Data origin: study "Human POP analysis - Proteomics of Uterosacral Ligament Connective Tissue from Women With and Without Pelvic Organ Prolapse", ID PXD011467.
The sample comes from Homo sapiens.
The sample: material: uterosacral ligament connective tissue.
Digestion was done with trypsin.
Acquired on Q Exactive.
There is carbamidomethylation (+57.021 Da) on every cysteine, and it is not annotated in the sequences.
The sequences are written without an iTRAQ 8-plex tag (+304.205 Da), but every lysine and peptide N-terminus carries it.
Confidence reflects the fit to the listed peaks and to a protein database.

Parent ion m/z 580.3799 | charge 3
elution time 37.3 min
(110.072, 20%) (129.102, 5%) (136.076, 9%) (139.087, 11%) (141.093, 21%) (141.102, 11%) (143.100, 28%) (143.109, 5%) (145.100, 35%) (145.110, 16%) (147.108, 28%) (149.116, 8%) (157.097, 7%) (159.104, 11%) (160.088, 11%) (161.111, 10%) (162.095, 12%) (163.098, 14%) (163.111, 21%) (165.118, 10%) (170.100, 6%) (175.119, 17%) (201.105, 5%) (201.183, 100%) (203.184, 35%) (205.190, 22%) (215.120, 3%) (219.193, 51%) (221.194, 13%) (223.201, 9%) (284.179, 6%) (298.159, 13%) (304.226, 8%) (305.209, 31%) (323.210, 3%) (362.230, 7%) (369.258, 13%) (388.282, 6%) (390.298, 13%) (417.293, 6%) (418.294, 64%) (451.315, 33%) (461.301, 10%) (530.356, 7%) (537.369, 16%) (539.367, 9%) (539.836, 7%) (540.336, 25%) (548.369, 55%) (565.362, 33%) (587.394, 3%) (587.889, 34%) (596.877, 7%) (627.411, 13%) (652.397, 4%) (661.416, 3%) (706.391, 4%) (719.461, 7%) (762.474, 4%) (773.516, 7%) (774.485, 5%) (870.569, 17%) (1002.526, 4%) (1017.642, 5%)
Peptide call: LFPPKPK
Reliability: 85%
Also possible: IFPPKPK 10%
Elemental formula: C63[13C]21H139N18[15N]3O17; Theoretical neutral mass: 1738.1273 Da; Bonds covered: 5 of 6; Stretches of unproven order: P4-K5
Fragment assignments under the best match:
(110.072, 20%)[?] (129.102, 5%)[?] (136.076, 9%)[?] (139.087, 11%)[?] (141.093, 21%)[?] (141.102, 11%)[?] (143.100, 28%)[?] (143.109, 5%)[?] (145.100, 35%)[?] (145.110, 16%)[?] (147.108, 28%)[?] (149.116, 8%)[?] (157.097, 7%)[?] (159.104, 11%)[?] (160.088, 11%)[?] (161.111, 10%)[?] (162.095, 12%)[?] (163.098, 14%)[?] (163.111, 21%)[?] (165.118, 10%)[?] (170.100, 6%)[?] (175.119, 17%)[?] (201.105, 5%)[?] (201.183, 100%)[?] (203.184, 35%)[?] (205.190, 22%)[?] (215.120, 3%)[?] (219.193, 51%)[?] (221.194, 13%)[?] (223.201, 9%)[?] (284.179, 6%)[?] (298.159, 13%)[?] (304.226, 8%)[?] (305.209, 31%)[whole tag] (323.210, 3%)[?] (362.230, 7%)[?] (369.258, 13%)[?] (388.282, 6%)[?] (390.298, 13%)[a1] (417.293, 6%)[?] (418.294, 64%)[b1] (451.315, 33%)[y1] (461.301, 10%)[?] (530.356, 7%)[y2-H2O] (537.369, 16%)[a2] (539.367, 9%)[y4++] (539.836, 7%)[?] (540.336, 25%)[?] (548.369, 55%)[y2] (565.362, 33%)[b2] (587.394, 3%)[?] (587.889, 34%)[y5++] (596.877, 7%)[?] (627.411, 13%)[int. PPK] (652.397, 4%)[?] (661.416, 3%)[y6++] (706.391, 4%)[?] (719.461, 7%)[?] (762.474, 4%)[?] (773.516, 7%)[?] (774.485, 5%)[?] (870.569, 17%)[?] (1002.526, 4%)[?] (1017.642, 5%)[?]